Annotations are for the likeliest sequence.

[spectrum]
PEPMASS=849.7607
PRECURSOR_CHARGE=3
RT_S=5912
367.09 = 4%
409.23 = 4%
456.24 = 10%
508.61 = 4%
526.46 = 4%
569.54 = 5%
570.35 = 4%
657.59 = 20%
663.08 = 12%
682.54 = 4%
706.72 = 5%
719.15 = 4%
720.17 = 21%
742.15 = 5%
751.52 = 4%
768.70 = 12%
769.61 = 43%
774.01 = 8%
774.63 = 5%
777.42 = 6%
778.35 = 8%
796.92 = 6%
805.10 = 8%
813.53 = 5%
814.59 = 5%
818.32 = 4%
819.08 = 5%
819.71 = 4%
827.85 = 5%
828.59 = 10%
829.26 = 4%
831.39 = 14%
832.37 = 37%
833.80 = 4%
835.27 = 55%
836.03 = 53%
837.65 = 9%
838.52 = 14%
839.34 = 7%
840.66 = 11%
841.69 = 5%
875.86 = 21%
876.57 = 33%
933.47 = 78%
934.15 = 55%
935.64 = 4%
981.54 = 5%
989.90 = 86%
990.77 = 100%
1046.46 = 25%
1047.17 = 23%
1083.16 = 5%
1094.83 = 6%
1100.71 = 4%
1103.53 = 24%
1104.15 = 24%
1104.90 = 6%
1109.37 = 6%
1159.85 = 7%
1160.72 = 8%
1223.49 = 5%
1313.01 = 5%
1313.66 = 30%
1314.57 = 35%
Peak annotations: {"y17++": 989.90, "y16++": 933.47, "y13++": 769.61, "y18++": 1046.46, "y19++": 1103.53, "y15++": 875.86, "y12++": 720.17, "y11++": 663.08, "b4": 456.24, "y14++": 819.08, "y7": 751.52, "b6": 682.54}
Hits:
  LDINLLDNVVNC[Carbamidomethyl]LYHGEGAQQR[Label:13C(6)]: 99%
Molecular formula: C102[13C]6H173N33O36S; Calculated mass: 2546.2643 Da; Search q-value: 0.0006; Organism: Mus musculus; Precursor neutral mass: 2546.260 Da

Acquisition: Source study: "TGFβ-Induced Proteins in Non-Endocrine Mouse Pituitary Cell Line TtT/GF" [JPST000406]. The sample analysed here came from Mus musculus. Experimental condition: strain: TtT/GF; material: cultured cells; silac mix: vehicle (light) and SB431542 TGFβ receptor I inhibitor (heavy); fraction: fraction 3. Proteolysis was carried out with trypsin. Spectrometer: LTQ Orbitrap. Fragment masses are of low resolution, good to about 0.5 m/z.